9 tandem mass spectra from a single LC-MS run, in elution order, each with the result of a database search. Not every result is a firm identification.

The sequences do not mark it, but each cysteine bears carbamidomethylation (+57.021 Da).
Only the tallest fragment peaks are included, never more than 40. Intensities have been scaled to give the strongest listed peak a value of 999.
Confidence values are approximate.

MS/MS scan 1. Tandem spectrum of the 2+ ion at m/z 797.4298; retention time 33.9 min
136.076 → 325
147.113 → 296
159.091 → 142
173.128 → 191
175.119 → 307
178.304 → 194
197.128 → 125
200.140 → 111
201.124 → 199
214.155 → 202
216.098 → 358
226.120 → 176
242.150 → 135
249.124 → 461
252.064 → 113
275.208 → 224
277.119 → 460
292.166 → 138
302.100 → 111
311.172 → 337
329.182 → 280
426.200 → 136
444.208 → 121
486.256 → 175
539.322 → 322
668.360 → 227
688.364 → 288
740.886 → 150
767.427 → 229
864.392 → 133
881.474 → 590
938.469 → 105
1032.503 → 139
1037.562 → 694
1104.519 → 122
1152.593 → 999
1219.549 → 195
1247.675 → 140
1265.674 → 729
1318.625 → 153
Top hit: unassigned

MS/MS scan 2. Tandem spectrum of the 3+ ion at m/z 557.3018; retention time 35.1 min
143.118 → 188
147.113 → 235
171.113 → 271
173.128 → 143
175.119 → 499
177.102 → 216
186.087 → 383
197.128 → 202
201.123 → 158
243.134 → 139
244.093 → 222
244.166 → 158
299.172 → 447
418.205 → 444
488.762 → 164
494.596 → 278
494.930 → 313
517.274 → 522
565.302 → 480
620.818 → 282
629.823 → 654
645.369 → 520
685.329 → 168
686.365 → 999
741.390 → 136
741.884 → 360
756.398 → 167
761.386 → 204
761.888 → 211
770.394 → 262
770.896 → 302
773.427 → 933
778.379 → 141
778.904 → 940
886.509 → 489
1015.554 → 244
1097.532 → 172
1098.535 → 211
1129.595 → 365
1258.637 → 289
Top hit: LGQLENEIQKAQE[Methyl]R
Probability correct: 85%
Elemental formula: C70H120N22O25 | Precursor error: +2.4 ppm | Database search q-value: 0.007 | Residues the ladder does not order: A11-E13
Annotation:
- 143.12: a_2
- 171.11: b_2
- 175.12: y_1
- 186.09: int GQ
- 243.13: int LE
- 244.09: int EN
- 299.17: b_3
- 517.27: y_4
- 565.30: y_9++
- 620.82: y_10-H2O++
- 629.82: y_10++
- 645.37: y_5
- 686.37: y_11++
- 741.39: y_12-H2O++
- 741.88: y_12-NH3++
- 756.40: y_6-NH3
- 770.39: y_13-NH3++
- 770.90: y_13-NH3++ M+1
- 773.43: y_6
- 778.90: y_13++
- 886.51: y_7
- 1015.55: y_8
- 1129.60: y_9
- 1258.64: y_10

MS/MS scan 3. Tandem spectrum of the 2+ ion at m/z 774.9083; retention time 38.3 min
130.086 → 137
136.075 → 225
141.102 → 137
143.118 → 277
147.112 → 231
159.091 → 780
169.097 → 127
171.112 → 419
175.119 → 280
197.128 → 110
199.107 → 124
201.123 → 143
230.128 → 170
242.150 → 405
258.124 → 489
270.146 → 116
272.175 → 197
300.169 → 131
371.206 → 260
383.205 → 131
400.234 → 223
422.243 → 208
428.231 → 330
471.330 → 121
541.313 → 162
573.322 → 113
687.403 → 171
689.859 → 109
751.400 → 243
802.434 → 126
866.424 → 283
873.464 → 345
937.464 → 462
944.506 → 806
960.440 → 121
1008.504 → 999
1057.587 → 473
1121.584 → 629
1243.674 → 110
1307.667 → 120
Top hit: unassigned

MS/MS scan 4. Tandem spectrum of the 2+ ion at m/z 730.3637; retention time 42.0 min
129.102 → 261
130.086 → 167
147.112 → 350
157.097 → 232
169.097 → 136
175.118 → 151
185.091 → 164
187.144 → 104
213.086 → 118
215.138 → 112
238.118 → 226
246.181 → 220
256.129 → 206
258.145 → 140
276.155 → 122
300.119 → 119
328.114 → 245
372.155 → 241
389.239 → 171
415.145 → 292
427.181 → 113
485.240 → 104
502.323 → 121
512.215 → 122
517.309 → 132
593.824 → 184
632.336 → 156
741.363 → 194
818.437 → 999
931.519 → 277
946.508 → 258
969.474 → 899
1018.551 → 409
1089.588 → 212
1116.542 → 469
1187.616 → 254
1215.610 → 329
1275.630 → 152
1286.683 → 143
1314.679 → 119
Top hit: not identified

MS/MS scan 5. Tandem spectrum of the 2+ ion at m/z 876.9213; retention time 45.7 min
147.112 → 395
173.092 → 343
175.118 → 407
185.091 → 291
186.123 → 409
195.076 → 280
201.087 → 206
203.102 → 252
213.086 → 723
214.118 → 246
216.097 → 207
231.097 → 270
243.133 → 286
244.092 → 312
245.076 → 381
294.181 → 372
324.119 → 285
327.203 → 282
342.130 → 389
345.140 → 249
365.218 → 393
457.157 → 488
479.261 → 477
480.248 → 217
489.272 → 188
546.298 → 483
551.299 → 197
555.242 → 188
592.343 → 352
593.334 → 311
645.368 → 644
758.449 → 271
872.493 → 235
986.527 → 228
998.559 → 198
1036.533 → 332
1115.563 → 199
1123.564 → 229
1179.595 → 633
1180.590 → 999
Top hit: ETENVGSSQ[Deamidated]EVINAFK
Probability correct: 70%
Other candidates: ETENVGSSQEVIN[Deamidated]AFK [20%]
The doubt is over which residue is modified.
Annotation (first sequence):
- 147.11: y_1
- 186.12: int NV-CO
- 203.10: a_2
- 213.09: b_2-H2O
- 214.12: int NV
- 216.10: int EN-CO
- 231.10: b_2
- 244.09: int EN
- 294.18: y_2
- 327.20: int VIN
- 342.13: b_3-H2O
- 345.14: int TEN
- 365.22: y_3
- 457.16: b_4-NH3
- 479.26: y_4
- 555.24: b_5-H2O
- 592.34: y_5
- 1036.53: y_9
- 1123.56: y_10
- 1180.59: y_11

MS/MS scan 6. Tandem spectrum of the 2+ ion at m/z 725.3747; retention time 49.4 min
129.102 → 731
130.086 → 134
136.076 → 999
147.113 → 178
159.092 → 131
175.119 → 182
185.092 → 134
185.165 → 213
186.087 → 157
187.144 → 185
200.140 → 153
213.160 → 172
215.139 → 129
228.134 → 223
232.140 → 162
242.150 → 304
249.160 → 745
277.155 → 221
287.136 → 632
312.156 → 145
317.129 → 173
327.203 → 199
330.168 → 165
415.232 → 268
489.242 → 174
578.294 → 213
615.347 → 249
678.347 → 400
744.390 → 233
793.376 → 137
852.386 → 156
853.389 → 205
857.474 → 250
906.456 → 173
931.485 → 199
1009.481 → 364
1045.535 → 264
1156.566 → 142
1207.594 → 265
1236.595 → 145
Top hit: LQFEGTEIALDGR selected as M+1
Probability correct: 55%
Other candidates: LQKRELEEM[Oxidation]EK selected as M+1 [5%]
Different peptides fit this precursor.
Annotation (first sequence):
- 175.12: y_1
- 232.14: y_2
- 242.15: b_2
- 931.49: y_9
- 1207.59: y_11

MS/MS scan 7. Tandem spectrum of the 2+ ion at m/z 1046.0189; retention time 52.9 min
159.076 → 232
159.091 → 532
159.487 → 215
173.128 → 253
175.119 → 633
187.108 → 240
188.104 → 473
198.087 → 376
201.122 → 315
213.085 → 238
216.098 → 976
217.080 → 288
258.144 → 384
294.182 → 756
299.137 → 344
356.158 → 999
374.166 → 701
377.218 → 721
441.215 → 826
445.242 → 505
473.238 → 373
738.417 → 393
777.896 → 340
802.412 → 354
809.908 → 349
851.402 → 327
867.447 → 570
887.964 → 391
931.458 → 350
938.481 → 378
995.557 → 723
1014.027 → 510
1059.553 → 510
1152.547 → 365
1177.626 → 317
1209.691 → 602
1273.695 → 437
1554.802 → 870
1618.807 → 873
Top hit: NTTGVSED[Methyl]TLKEFTIM[Oxidation]FK
Probability correct: 60%
Other candidates: NTTGVSE[Methyl]DTLKEFTIM[Oxidation]FK [30%]
The doubt is over which residue is modified.
Annotation (first sequence):
- 159.08: int TG
- 187.11: int VS
- 188.10: a_2
- 198.09: b_2-H2O
- 216.10: b_2
- 217.08: int SE
- 258.14: int KE
- 294.18: y_2
- 299.14: b_3-H2O
- 356.16: b_4-H2O
- 374.17: b_4
- 377.22: y_3-CH4SO
- 441.22: y_3
- 445.24: a_5
- 473.24: b_5
- 738.42: y_6-CH4SO
- 802.41: y_6
- 809.91: y_13++
- 887.96: y_15++
- 931.46: y_7
- 938.48: y_16++
- 995.56: y_8-CH4SO
- 1014.03: precursor-CH4SO++
- 1059.55: y_8
- 1209.69: y_10-CH4SO
- 1273.70: y_10
- 1554.80: y_13-CH4SO
- 1618.81: y_13

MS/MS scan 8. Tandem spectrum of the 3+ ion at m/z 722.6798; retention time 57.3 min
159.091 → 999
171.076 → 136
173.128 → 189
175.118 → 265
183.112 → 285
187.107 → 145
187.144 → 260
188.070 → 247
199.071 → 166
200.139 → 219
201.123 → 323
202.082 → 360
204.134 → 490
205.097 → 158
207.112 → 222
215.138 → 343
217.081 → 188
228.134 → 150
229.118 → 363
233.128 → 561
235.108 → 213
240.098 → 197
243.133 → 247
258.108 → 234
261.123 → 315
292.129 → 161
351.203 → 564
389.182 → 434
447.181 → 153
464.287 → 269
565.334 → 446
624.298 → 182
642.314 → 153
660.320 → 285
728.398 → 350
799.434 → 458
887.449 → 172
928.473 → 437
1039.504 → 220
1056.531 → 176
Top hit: LDSSTGVYASEQEAYTLFGK
Probability correct: 99%
Elemental formula: C96H144N22O35 | Precursor error: +0.5 ppm | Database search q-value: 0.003 | Residues the ladder does not order: L1-D2, S3-V7, Y8-E11, G19-K20
Annotation:
- 187.11: y_2-NH3
- 201.12: a_2
- 204.13: y_2
- 229.12: b_2
- 351.20: y_3
- 464.29: y_4
- 565.33: y_5
- 642.31: b_7-H2O
- 660.32: b_7
- 728.40: y_6
- 799.43: y_7
- 928.47: y_8
- 1039.50: y_9-NH3
- 1056.53: y_9

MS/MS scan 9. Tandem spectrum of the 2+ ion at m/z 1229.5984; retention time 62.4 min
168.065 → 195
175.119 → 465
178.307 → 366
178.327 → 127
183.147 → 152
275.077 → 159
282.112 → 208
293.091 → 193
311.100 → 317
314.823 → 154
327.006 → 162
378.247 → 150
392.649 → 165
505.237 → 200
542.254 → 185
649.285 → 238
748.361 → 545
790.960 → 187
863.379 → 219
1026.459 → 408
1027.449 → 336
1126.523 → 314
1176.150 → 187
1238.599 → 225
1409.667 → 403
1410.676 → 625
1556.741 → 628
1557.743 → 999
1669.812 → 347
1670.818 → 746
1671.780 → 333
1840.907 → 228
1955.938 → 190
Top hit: VSSTENGIIFGNIVYDVSGGTGDR selected as M+1
Probability correct: 55%
Other candidates: VSSTEN[Deamidated]GIIFGNIVYDVSGGTGDR [30%]
The 1 Da shift has two readings: isotope or deamidation.
Annotation (first sequence):
- 175.12: y_1
- 505.24: y_5
- 649.29: y_7
- 748.36: y_8
- 863.38: y_9
- 1026.46: y_10
- 1238.60: y_12
- 1409.67: y_14
- 1410.68: y_14 M+1
- 1556.74: y_15
- 1557.74: y_15 M+1
- 1669.81: y_16
- 1670.82: y_16 M+1

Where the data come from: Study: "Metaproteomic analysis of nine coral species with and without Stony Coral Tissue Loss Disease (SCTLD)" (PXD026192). Metaproteomic survey of the coral holobiont in nine reef-building coral species sampled as apparently healthy colonies or colonies with Stony Coral Tissue Loss Disease (SCTLD), to find molecular traits of disease progression shared across species. The runs here cover six species. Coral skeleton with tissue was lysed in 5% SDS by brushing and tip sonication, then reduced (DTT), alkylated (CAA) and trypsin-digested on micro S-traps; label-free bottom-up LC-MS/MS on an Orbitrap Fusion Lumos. Sample conditions: organism: Meandrina meandrites; material: coral nubbin (tissue with skeleton). Digest: trypsin. The spectra were recorded on Orbitrap Fusion Lumos.